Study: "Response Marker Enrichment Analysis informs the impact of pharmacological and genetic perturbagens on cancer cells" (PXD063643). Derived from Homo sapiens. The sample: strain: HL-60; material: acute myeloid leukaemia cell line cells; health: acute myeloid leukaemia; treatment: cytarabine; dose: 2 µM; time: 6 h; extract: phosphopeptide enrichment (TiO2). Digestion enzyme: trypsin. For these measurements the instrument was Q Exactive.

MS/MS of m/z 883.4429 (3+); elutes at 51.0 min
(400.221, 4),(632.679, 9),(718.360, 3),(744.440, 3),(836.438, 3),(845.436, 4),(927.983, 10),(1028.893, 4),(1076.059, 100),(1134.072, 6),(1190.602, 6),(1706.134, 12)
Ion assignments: 1134.072 y17 2+; 1190.602 y18 2+ +L; 836.438 b7; 1076.059 b17 2+
Ranking: {"HMLFPPLERVHY(ph)LQVPLS(ph)RR": "60%"}
Precursor neutral mass: 2647.307 Da